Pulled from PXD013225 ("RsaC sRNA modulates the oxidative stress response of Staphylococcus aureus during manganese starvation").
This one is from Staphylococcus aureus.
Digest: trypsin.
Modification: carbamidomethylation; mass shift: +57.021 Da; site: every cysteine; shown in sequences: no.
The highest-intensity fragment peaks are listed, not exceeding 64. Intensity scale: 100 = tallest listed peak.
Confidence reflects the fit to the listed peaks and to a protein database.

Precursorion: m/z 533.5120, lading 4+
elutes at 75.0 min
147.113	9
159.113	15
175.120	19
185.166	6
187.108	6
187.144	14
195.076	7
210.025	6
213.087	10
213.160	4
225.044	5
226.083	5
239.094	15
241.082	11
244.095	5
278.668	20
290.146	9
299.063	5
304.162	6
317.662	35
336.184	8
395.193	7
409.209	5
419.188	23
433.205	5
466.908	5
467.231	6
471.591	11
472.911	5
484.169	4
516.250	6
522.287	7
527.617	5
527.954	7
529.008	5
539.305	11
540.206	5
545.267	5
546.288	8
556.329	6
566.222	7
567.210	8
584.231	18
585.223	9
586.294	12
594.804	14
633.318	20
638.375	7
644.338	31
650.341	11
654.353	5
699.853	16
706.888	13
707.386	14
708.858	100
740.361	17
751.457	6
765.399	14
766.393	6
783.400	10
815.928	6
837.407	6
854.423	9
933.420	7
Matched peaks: y12 2+ (708.858), y5 2+ (317.662), y11 2+ (644.338), y3 (419.188), y1 (175.120), b5-H2O (584.231), b13-H2O 2+ (740.361), y12-H2O 2+ (699.853), y13 2+ (765.399), y10 2+ (594.804), y10-NH3 2+ (586.294), b2-NH3 (241.082), b5-NH3 (585.223), y2 (290.146), y8 (933.420), y14 2+ (815.928), int(EN-H2O) (226.083), precursor-H2O 4+ (529.008), int(EN) (244.095), y9 2+ (545.267), y12 3+ (472.911), b4-NH3 (484.169)
Assignment: QEENTIEVVRPSDSKEDR
Probability correct: 99%
Molecular formula: C86H143N27O36
Cleavages seen: 11 of 17
Residues the ladder does not order: Q1-N4, P11-D13, S14-K15